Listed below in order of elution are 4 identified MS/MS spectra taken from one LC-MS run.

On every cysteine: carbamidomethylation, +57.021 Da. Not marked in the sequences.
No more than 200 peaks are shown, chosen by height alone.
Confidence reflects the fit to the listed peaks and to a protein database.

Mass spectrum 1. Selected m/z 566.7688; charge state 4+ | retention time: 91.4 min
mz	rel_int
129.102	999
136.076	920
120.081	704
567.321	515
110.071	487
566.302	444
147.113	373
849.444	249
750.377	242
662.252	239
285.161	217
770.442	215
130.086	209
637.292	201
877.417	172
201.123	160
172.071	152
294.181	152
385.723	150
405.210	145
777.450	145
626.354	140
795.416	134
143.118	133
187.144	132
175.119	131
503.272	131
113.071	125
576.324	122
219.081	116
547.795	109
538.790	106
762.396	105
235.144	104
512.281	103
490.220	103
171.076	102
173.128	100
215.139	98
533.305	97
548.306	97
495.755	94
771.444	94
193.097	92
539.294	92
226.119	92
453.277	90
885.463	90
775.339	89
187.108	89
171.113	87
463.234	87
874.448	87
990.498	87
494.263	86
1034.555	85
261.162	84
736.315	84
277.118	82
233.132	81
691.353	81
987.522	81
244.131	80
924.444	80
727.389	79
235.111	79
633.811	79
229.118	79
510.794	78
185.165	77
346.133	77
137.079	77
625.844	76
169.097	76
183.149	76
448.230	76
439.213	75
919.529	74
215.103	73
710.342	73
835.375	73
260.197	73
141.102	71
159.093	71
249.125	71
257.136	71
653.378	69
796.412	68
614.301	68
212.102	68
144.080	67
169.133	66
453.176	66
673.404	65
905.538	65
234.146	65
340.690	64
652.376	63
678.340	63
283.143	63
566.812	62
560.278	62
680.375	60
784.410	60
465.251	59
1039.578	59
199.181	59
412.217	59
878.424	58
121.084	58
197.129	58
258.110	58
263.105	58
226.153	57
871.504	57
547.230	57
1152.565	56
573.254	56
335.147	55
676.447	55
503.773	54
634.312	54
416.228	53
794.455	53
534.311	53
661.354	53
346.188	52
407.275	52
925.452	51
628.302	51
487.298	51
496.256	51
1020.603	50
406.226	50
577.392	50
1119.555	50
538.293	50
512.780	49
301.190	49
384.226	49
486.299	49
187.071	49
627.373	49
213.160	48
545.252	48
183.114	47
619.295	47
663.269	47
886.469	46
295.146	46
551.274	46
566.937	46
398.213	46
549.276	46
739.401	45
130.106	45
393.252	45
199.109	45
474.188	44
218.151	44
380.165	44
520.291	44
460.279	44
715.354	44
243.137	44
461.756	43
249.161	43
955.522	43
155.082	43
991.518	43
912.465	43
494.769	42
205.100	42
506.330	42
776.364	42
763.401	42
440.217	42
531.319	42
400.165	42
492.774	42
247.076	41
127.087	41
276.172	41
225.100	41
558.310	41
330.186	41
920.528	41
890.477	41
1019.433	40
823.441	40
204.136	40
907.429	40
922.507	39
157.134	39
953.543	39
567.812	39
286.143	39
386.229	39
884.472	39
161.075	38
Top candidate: YVDKDDVYFELDADKICR (near certain, 99%)
Calculated monoisotopic mass: 2263.0467 Da
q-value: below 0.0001
Organism: Mus musculus
Peak labels: 120.081 is immonium F, 121.084 is immonium F isotope, 136.076 is immonium Y, 137.079 is immonium Y isotope, 175.119 is y1, 235.144 is a2, 335.147 is y2, 439.213 is y7 2+, 448.230 is y3, 495.755 is y8 2+, 496.256 is y8 2+ isotope, 551.274 is y9-H2O 2+, 560.278 is y9 2+, 573.254 is b9 2+, 576.324 is y4, 633.811 is y10 2+, 634.312 is y10 2+ isotope, 691.353 is y5, 736.315 is b6, 762.396 is y6, 763.401 is y6 isotope, 835.375 is b7, 877.417 is y7, 878.424 is y7 isotope, 990.498 is y8, 1119.555 is y9
Likely also present: HFDFDLEDFKGNSK (3+, m/z 566.93): 147.113 is y1, 234.146 is y2, 405.210 is y4, 533.305 is y5, 547.230 is b4, 662.252 is b5, 680.375 is y6, 775.339 is b6, 924.444 is y8

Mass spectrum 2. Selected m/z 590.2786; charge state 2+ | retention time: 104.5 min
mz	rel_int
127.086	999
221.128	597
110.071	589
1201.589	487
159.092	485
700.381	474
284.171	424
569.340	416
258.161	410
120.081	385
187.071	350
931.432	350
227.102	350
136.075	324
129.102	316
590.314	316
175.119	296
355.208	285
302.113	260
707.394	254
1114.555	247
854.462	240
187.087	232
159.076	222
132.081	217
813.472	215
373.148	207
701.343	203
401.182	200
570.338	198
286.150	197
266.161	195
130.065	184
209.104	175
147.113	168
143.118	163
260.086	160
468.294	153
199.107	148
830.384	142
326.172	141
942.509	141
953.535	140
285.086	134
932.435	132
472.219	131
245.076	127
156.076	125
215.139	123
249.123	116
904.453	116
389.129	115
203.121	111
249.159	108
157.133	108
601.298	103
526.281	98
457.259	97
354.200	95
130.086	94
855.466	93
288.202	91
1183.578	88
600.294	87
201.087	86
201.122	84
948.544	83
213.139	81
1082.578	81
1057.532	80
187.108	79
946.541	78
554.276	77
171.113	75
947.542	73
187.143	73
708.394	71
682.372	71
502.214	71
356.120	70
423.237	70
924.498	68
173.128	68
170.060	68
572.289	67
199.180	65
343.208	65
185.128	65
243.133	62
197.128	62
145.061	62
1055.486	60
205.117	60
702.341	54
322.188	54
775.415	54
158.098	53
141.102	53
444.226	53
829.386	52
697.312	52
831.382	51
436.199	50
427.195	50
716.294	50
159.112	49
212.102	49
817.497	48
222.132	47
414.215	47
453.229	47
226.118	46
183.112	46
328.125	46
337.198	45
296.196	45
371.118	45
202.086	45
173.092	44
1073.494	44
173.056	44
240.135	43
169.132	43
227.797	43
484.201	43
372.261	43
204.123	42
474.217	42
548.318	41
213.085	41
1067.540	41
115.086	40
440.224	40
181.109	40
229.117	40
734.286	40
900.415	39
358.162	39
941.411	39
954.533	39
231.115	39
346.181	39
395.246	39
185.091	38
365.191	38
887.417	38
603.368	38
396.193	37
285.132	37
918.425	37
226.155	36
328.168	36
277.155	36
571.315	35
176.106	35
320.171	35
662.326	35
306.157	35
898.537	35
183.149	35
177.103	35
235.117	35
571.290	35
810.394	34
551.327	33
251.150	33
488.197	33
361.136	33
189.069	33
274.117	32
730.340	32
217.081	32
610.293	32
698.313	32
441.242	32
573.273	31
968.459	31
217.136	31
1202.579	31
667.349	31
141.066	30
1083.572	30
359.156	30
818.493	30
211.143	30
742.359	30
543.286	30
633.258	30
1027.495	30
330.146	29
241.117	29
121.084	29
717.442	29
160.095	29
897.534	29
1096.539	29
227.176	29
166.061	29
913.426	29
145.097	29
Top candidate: TFTETFFMR (very likely, 90%)
Calculated monoisotopic mass: 1178.5430 Da
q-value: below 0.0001
Organism: Mus musculus
Peak labels: 120.081 is immonium F, 121.084 is immonium F isotope, 175.119 is y1, 221.128 is a2, 222.132 is a2 isotope, 231.115 is b2-H2O, 249.123 is b2, 306.157 is y2, 436.199 is y3-NH3, 453.229 is y3, 600.294 is y4, 701.343 is y5, 702.341 is y5 isotope, 830.384 is y6, 831.382 is y6 isotope, 913.426 is y7-H2O, 931.432 is y7, 932.435 is y7 isotope

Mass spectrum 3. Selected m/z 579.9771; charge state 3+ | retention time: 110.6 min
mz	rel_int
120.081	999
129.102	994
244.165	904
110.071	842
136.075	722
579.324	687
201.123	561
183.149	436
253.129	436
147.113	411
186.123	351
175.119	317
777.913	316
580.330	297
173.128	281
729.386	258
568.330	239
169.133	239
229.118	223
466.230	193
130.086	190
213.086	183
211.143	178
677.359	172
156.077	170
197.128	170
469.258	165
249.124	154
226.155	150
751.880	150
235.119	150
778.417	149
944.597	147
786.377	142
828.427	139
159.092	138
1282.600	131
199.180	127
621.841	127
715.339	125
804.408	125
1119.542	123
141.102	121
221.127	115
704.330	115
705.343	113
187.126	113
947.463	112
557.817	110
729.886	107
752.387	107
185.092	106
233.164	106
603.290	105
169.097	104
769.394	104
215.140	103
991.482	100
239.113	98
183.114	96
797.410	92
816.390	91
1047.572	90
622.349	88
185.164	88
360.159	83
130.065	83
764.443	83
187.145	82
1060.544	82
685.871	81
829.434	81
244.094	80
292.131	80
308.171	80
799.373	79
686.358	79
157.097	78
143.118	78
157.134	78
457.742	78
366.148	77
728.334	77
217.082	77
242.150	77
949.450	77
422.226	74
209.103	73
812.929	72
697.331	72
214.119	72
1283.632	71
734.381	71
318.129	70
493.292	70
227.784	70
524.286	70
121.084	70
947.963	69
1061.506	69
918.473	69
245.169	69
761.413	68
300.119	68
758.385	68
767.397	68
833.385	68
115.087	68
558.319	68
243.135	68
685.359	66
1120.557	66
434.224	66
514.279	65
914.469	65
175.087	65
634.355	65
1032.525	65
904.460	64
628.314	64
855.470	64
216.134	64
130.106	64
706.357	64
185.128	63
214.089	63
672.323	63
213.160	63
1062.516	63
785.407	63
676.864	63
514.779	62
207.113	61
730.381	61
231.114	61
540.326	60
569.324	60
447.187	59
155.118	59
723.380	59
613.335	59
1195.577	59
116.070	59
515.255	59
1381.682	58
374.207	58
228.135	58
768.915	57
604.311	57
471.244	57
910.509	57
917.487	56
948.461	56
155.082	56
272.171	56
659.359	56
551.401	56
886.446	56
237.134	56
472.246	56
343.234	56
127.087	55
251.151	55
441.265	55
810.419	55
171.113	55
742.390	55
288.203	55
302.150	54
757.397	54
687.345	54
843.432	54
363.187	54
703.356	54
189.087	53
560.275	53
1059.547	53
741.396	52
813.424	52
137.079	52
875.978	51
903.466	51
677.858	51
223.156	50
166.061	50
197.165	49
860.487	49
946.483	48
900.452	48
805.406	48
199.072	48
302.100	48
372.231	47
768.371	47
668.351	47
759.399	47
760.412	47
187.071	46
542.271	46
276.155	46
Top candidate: LSETFLHIYQYVPK (near certain, 99%)
Calculated monoisotopic mass: 1736.9138 Da
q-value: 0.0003
Organism: Mus musculus
Peak labels: 110.071 is immonium H, 120.081 is immonium F, 121.084 is immonium F isotope, 129.102 is y1-H2O, 130.086 is y1-NH3, 130.106 is y1-H2O isotope, 136.075 is immonium Y, 137.079 is immonium Y isotope, 147.113 is y1, 173.128 is a2, 183.114 is b2-H2O, 201.123 is b2, 226.155 is y2-H2O, 244.165 is y2, 245.169 is y2 isotope, 300.119 is SET-H2O internal, 318.129 is SET internal, 343.234 is y3, 524.286 is y8 2+, 542.271 is HIYQ internal, 560.275 is b5-H2O, 634.355 is y5, 760.412 is y12-H2O 2+, 769.394 is y12 2+, 797.410 is y6, 804.408 is y13-NH3 2+, 810.419 is b7-H2O, 812.929 is y13 2+, 813.424 is y13 2+ isotope, 828.427 is b7, 829.434 is b7 isotope, 910.509 is y7, 1047.572 is y8

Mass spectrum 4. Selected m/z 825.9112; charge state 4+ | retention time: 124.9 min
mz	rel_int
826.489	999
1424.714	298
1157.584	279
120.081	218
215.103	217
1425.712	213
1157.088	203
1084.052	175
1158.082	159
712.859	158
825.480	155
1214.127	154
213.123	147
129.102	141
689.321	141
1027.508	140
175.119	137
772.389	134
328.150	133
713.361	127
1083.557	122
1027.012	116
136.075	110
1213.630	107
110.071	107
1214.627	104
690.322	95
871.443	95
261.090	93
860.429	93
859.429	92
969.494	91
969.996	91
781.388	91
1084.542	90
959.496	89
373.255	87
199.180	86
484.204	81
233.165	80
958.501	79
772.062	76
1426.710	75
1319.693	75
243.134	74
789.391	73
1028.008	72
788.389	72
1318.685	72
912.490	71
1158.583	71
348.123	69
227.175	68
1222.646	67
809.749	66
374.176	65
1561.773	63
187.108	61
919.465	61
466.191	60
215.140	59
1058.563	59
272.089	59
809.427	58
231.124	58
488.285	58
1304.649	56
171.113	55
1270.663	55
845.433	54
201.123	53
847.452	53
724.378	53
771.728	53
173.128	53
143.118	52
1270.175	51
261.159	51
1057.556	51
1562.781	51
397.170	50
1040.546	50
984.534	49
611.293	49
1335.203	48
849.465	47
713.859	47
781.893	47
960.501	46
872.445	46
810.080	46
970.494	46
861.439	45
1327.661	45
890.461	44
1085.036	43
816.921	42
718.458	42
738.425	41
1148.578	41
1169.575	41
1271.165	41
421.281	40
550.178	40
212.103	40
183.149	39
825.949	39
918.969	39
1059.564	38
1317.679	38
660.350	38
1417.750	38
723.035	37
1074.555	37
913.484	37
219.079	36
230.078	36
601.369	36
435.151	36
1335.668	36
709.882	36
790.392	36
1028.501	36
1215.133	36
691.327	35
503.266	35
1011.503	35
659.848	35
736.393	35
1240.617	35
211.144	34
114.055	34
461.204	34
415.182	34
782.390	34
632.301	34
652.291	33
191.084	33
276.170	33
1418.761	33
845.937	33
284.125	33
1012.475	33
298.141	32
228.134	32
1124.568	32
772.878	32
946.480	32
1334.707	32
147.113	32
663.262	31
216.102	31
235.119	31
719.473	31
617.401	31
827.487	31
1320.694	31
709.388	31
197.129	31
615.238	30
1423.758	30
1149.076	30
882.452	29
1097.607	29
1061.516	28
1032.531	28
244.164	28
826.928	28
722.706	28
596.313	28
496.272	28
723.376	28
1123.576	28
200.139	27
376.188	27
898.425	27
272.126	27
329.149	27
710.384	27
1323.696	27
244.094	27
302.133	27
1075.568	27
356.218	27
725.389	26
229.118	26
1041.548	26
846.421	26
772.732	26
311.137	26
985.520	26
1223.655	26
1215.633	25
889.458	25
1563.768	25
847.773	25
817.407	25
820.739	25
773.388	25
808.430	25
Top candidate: [Acetyl]-AVDSSMELLFLDTFKHPSAEQSSHIDVVR (near certain, 99%)
Calculated monoisotopic mass: 3299.6132 Da
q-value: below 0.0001
Organism: Mus musculus
Peak labels: 110.071 is immonium H, 114.055 is b1, 120.081 is immonium F, 175.119 is y1, 187.108 is VD-CO internal, 191.084 is SM-CO internal, 199.180 is LL-CO internal, 201.123 is LD-CO internal, 213.123 is b2, 215.103 is VD internal, 215.140 is EL-CO internal, 219.079 is SM internal, 227.175 is LL internal, 229.118 is LD internal, 233.165 is LF-CO internal, 235.119 is HP internal, 243.134 is EL internal, 261.090 is ME internal, 261.159 is LF internal, 276.170 is FK internal, 284.125 is VDS-H2O internal, 302.133 is VDS internal, 328.150 is b3, 348.123 is SME internal, 356.218 is ELL internal, 373.255 is y3, 374.176 is MEL internal, 376.188 is FLD internal, 397.170 is b4-H2O, 415.182 is b4, 435.151 is SSME internal, 461.204 is SMEL internal, 484.204 is b5-H2O, 488.285 is y4, 601.369 is y5, 615.238 is b6-H2O, 712.859 is y13 2+, 713.361 is y13 2+ isotope, 713.859 is y13 2+ 2nd isotope, 722.706 is y19 3+, 723.035 is y19 3+ isotope, 723.376 is y19 3+ 2nd isotope, 738.425 is y6, 771.728 is y20 3+, 772.062 is y20 3+ isotope, 772.389 is y14-H2O 2+, 772.878 is y14-NH3 2+, 781.388 is y14 2+, 781.893 is y14 2+ isotope, 782.390 is y14 2+ 2nd isotope, 808.430 is y7-NH3, 809.427 is y21 3+, 845.433 is y15 2+, 845.937 is y15 2+ isotope, 912.490 is y8, 918.969 is y16 2+, 919.465 is y16 2+ isotope, 969.494 is y17 2+, 969.996 is y17 2+ isotope, 970.494 is y17 2+ 2nd isotope, 1027.012 is y18 2+, 1027.508 is y18 2+ isotope, 1028.008 is y18 2+ 2nd isotope, 1028.501 is y18 2+ 3rd isotope, 1040.546 is y9, 1041.548 is y9 isotope, 1074.555 is y19-H2O 2+, 1083.557 is y19 2+, 1084.052 is y19 2+ isotope, 1148.578 is y20-NH3 2+, 1149.076 is y20-NH3 2+ isotope, 1157.088 is y20 2+, 1157.584 is y20 2+ isotope, 1158.082 is y20 2+ 2nd isotope, 1158.583 is y20 2+ 3rd isotope, 1169.575 is y10, 1213.630 is y21 2+, 1214.127 is y21 2+ isotope, 1214.627 is y21 2+ 2nd isotope, 1215.133 is y21 2+ 3rd isotope, 1240.617 is y11, 1270.175 is y22 2+, 1327.661 is y12, 1334.707 is y23 2+, 1335.203 is y23 2+ isotope, 1424.714 is y13, 1425.712 is y13 isotope, 1426.710 is y13 2nd isotope, 1561.773 is y14, 1562.781 is y14 isotope
Likely also present: LPPLPVTPGMEGAGVVVAVGEGVGDR (3+, m/z 825.11): 211.144 is b2, 421.281 is b4, 617.401 is b6, 632.301 is y6, 689.321 is y7, 788.389 is y8, 859.429 is y9, 958.501 is y10, 1317.679 is b14

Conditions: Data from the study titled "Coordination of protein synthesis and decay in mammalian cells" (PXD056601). The sample under study is from Mus musculus. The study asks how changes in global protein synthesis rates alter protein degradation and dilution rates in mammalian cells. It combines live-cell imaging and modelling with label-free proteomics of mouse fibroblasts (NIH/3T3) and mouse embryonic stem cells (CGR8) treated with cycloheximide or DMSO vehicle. Protein digestion was performed with trypsin. The fragmentation method was HCD, and the measurements were made on Orbitrap Exploris 480.